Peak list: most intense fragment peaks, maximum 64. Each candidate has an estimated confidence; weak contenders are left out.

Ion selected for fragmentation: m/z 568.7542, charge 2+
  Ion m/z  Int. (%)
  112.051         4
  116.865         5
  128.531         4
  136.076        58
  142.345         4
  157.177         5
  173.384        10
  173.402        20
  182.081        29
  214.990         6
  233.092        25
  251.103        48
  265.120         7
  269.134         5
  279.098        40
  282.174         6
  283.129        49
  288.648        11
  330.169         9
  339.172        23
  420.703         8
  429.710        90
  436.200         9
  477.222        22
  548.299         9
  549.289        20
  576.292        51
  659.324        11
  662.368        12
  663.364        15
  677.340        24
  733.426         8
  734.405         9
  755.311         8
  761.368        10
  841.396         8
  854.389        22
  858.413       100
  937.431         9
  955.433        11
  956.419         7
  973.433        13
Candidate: YDPNGHAVTY
Confidence: 99%
Modifications: none
Formula: C51H69N13O17
Monoisotopic mass: 1135.4934 Da
Explained intensity: 70%
Cleavages seen: 6 of 9
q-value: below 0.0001
Source protein: cytochrome-c oxidase (ctaC2, A0A0D8FR91)
Taxon: Ferrimicrobium acidiphilum
Termini: one end was not made by the enzyme
Explained peaks:
136.076 → imm. Y
182.081 → y1
251.103 → a2
265.120 → y2-H2O
279.098 → b2
283.129 → y2
420.703 → y8-H2O++
429.710 → y8++
477.222 → internal PNGHA
576.292 → internal PNGHAV
755.311 → b7
761.368 → y7
841.396 → y8-NH3
854.389 → b8
858.413 → y8
937.431 → b9-H2O
955.433 → b9
956.419 → y9-NH3
973.433 → y9

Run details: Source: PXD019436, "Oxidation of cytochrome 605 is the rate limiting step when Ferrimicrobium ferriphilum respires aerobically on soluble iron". The sample is from Ferrimicrobium acidiphilum DSM 19497. Cleavage enzyme: trypsin. Data were collected with HCD fragmentation on Orbitrap Fusion.